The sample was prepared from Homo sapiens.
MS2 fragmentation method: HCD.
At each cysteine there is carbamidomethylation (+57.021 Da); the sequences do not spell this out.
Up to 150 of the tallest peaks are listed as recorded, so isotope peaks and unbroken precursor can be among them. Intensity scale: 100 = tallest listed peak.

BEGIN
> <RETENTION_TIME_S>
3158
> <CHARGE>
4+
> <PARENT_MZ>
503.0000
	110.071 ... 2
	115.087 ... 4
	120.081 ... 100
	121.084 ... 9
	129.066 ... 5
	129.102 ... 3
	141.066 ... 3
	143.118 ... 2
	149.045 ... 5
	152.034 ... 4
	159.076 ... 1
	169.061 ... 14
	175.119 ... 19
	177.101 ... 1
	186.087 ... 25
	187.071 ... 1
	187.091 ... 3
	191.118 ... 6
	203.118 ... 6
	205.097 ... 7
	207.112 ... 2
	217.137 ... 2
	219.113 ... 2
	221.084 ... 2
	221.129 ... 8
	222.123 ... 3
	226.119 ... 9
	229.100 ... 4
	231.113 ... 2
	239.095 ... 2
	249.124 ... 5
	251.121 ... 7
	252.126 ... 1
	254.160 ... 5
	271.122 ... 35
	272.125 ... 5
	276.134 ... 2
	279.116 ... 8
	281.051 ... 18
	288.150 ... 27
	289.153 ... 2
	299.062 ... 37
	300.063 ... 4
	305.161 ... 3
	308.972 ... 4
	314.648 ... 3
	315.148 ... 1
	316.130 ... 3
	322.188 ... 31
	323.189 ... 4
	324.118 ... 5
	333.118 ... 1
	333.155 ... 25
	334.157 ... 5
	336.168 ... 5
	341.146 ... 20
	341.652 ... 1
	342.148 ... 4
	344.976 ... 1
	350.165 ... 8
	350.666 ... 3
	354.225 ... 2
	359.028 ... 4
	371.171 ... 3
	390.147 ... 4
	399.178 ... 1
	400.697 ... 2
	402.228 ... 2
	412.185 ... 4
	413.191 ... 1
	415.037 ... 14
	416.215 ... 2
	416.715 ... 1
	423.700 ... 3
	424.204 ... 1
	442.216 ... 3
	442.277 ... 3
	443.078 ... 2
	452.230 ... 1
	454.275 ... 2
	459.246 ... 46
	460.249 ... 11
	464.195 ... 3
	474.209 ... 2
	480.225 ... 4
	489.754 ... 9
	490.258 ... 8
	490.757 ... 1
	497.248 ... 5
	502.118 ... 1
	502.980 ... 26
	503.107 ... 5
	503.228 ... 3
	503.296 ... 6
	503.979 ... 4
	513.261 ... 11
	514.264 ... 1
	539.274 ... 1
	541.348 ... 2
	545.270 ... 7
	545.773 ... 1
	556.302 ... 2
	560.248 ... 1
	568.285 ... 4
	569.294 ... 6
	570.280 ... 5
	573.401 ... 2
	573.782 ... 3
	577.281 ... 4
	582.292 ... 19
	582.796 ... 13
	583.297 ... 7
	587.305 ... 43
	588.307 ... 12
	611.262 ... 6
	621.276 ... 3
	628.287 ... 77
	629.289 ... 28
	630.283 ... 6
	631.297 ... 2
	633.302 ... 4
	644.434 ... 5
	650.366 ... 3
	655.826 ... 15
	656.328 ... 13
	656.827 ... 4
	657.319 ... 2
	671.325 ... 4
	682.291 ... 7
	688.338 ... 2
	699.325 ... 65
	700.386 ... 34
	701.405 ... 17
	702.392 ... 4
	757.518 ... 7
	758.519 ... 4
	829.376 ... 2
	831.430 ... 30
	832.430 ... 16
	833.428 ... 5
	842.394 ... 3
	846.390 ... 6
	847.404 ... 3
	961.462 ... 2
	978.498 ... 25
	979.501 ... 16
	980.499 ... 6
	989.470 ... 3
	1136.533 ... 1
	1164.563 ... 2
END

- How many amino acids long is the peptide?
  Residue count: 16.

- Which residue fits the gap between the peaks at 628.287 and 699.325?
  The step is 71.038; alanine (A) has residue mass 71.037 and matches it.

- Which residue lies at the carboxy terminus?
  Arginine, written R.

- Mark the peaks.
  110.071: immonium H
120.081: immonium F
121.084: immonium F 13C
159.076: int. DA-CO
175.119: y1
177.101: int. FG-CO
186.087: int. GQ
187.071: int. DA
187.091: int. GQ 13C
191.118: int. AF-CO
205.097: int. FG
219.113: int. AF
226.119: int. PQ
251.121: int. FM-CO
252.126: int. FM-CO 13C
254.160: int. RP
271.122: b2-NH3
272.125: b2-NH3 13C
276.134: int. QF
279.116: int. FM
288.150: b2
289.153: b2 13C
305.161: y2-NH3
314.648: b5(2+)
315.148: b5(2+) 13C
322.188: y2
323.189: y2 13C
333.155: int. FGQ
334.157: int. FGQ 13C
341.146: int. PQD
341.652: b6-NH3(2+)
342.148: int. PQD 13C
350.165: b6(2+)
350.666: b6(2+) 13C
412.185: int. PQDA
413.191: int. QHF
416.215: y6(2+)
416.715: y6(2+) 13C
423.700: b7(2+)
424.204: b7(2+) 13C
442.216: y3-NH3
459.246: y3
460.249: y3 13C
464.195: int. GQFM
480.225: int. FGQF
489.754: y7(2+)
490.258: y7(2+) 13C
490.757: y7(2+) 13C2
497.248: int. RPQD
513.261: b4
514.264: b4 13C
545.270: y8-NH3(2+)
545.773: y8-NH3(2+) 13C
569.294: y4-H2O
570.280: y4-NH3
573.782: y9-NH3(2+)
582.292: y9(2+)
582.796: y9(2+) 13C
583.297: y9(2+) 13C2
587.305: y4
588.307: y4 13C
611.262: b5-NH3
628.287: b5
629.289: b5 13C
655.826: y10(2+)
656.328: y10(2+) 13C
656.827: y10(2+) 13C2
671.325: a6
682.291: b6-NH3
699.325: b6
700.386: y5
831.430: y6
832.430: y6 13C
833.428: y6 13C2
846.390: b7
978.498: y7
979.501: y7 13C
980.499: y7 13C2

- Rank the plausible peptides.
  MRPQDAFGQFMLQHFR (confidence 90%)

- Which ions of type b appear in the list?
  b2, b4, b5, b6 and b7.

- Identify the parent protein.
  tRNA wybutosine-synthesizing protein 4 (LCMT2, O60294), residues 221 to 236.

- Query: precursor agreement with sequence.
  The calculated m/z comes out at 502.9963, for an error of +7.4 ppm.